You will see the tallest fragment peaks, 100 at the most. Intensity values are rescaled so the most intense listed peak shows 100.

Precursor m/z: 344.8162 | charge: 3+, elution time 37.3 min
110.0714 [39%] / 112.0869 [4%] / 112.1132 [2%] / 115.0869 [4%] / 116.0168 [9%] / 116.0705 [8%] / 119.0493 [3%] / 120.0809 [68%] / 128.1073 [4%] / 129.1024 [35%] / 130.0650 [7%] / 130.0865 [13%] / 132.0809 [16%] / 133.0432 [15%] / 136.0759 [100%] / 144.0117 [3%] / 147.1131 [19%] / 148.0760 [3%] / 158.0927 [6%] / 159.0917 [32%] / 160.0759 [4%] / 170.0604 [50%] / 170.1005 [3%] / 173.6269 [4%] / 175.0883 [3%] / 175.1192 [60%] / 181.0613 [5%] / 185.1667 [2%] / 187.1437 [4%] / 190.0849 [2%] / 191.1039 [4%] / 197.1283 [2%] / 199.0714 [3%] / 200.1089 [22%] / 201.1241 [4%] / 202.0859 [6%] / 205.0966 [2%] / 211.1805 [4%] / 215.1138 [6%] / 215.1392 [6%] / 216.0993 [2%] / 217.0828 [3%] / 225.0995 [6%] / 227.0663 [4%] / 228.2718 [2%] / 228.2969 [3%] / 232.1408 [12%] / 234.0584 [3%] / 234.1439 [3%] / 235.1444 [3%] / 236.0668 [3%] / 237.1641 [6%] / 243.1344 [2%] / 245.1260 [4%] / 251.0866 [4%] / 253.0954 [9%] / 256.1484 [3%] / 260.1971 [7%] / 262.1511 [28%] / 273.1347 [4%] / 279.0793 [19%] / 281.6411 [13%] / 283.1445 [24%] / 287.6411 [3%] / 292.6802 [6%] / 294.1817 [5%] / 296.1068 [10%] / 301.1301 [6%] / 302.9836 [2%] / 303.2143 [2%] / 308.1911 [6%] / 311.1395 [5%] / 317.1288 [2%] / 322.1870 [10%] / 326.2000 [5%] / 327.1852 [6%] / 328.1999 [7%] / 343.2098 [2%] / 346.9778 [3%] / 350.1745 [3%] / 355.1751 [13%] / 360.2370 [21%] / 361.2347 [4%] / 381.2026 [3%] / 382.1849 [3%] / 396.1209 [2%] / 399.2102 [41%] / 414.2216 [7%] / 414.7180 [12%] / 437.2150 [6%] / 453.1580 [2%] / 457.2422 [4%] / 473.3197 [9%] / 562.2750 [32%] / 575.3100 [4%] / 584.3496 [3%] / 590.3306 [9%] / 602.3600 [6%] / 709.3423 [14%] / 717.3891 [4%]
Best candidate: C[Carbamidomethyl]YFYHSR
ID confidence: confident
Also possible: n/a
Modifications: carbamidomethylation on C1 | Chemical formula: C47H61N13O12S | Calculated monoisotopic mass: 1031.4283 Da | Intensity explained: 51% | Bonds covered: 5 of 6 | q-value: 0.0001 | Protein match: PCI domain-containing protein (101746211, A0A8R2AR52) | Residues: 170-176 | Neutral mass: 1031.427 Da | Order taken from the database: C1-Y2
Peak assignments:
110.0714,immonium H
112.0869,immonium R-NH3
120.0809,immonium F
133.0432,a1
136.0759,immonium Y
158.0927,y1-NH3
175.1192,y1
191.1039,y3-H2O^2+
200.1089,y3^2+
225.0995,internal HS
245.1260,y2-NH3
262.1511,y2
273.1347,internal YH-CO
281.6411,y4^2+
283.1445,internal YF-CO
296.1068,a2
301.1301,internal YH
311.1395,internal YF
355.1751,y5^2+
381.2026,y3-H2O
382.1849,y3-NH3
399.2102,y3
453.1580,b3-H2O
562.2750,y4
709.3423,y5

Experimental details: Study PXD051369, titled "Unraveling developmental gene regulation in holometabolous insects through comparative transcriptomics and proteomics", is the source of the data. The sample was taken from Bombyx mori. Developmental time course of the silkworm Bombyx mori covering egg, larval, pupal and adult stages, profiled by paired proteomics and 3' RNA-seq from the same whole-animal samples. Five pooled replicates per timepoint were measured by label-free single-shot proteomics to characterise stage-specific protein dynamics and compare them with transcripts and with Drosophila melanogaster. Sample conditions: material: whole animal; time: egg, freshly laid (white); stage: egg. The protease used was trypsin. The fragmentation method was HCD, and the measurements were made on Orbitrap Exploris 480.